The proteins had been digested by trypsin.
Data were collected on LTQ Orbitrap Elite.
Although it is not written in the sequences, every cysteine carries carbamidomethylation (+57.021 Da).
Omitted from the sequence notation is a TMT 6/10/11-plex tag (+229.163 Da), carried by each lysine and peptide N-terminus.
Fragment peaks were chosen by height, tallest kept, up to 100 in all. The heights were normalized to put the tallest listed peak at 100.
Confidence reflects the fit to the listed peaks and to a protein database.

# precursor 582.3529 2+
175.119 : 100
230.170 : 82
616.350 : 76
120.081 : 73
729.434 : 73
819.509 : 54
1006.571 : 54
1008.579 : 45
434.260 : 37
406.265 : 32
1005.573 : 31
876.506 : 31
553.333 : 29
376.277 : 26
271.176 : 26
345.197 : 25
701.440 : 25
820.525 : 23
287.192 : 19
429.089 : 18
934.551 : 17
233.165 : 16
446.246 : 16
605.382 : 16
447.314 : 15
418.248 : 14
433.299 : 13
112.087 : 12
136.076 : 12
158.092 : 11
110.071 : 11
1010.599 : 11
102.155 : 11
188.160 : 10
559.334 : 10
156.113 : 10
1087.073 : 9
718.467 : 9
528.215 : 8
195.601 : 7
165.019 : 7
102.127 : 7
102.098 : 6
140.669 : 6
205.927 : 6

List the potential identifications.
DTLGLFLR, probability 0.99

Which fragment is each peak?
112.087 Imm-R-NH3 | 120.081 Imm-F | 158.092 y(1)-NH3+ | 175.119 y(1)+ | 230.170 cleaved tag | 271.176 y(2)-NH3+ | 345.197 b(1)+ | 418.248 a(2)+ | 446.246 b(2)+ | 559.334 b(3)+ | 605.382 y(5)+ | 616.350 b(4)+ | 701.440 y(6)-NH3+ | 718.467 y(6)+ | 729.434 b(5)+ | 819.509 y(7)+ | 876.506 b(6)+

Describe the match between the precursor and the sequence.
Computed m/z 582.3529, giving 0.0 ppm error.

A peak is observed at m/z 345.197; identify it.
That peak, m/z 345.197, is b(1)+: the first residue (D), charge 1+.

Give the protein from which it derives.
U5 small nuclear ribonucleoprotein 200 kDa helicase (Snrnp200, F1LNJ2), residues 746 to 753; the same sequence is also encoded elsewhere (other genes: 1).

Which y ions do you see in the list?
y1, y5, y6 and y7.